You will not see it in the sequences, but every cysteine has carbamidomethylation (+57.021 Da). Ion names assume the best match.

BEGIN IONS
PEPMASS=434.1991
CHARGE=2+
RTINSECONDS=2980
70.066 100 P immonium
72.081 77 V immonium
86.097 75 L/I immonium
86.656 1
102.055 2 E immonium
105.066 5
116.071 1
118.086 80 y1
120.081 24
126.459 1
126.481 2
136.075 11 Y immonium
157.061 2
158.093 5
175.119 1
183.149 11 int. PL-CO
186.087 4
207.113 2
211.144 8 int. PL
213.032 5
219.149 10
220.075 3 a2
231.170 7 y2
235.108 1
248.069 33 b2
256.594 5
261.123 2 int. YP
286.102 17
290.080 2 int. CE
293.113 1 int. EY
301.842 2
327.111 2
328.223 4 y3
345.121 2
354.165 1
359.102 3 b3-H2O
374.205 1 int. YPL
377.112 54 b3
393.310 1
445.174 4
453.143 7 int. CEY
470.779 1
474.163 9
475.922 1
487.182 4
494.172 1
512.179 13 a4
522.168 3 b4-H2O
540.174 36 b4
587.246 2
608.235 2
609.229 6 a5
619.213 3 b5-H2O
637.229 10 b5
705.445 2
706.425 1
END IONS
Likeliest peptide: SCEYPLV - almost certain, 99%
PTMs: only the fixed ones
Elemental formula: C38H58N8O13S
Theoretical neutral mass: 866.3844 Da
Matched intensity: 82%
Backbone bonds with an ion: 5 of 6
From protein: Beta-hexosaminidase (SMACR_04610, A0A8S9A4X4)
Protein positions: 581-587
Order taken from the database: S1-C2

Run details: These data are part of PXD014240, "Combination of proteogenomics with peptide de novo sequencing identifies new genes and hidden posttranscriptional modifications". The analysed material came from Sordaria macrospora. Conditions of this sample: strain: R19027 (wild type); genotype: wild type; genome: PRJNA391581; material: mycelium; time: 7 days; medium: BMM liquid medium; method: trypsin digestion, pH 8. Digestion of the proteins employed trypsin.